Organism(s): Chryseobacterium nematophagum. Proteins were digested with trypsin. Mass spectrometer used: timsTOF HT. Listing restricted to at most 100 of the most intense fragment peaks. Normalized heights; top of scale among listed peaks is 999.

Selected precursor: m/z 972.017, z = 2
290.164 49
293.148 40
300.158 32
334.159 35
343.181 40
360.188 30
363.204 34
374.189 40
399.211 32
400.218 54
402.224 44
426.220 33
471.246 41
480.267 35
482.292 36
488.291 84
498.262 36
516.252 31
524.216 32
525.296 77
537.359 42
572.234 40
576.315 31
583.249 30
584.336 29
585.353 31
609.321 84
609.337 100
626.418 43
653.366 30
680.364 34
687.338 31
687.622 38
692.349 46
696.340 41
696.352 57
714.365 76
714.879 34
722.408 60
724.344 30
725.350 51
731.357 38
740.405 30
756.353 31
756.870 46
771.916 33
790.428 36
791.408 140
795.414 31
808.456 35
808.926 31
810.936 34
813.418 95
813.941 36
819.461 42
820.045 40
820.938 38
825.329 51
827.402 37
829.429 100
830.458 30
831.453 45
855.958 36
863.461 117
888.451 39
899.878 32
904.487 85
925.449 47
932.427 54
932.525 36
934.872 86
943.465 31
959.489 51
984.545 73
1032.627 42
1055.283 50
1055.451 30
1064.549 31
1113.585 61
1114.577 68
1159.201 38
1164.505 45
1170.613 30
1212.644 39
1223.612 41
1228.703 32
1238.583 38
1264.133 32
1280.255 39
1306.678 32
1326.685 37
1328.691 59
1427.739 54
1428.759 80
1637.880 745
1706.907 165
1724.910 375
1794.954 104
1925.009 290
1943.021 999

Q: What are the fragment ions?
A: y5 609.321, y6 +L 722.408, y8 +YV 984.545, y9 +E 1113.585, y10 +V 1212.644, y11 +N 1326.685, y12 +T 1427.739, y12^2+ 714.365, y14 +PL 1637.880, y15 +S 1724.910, b9 959.489, y14-NH3^2+ 810.936, y15-H2O 1706.907, b5-H2O 498.262, b8-NH3 813.418, precursor 1943.021

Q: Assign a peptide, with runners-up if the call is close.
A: FASPLTNVEYVLEGYLK
Probability correct: 0.99
Close rivals: n/a

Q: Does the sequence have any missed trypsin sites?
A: Zero missed sites.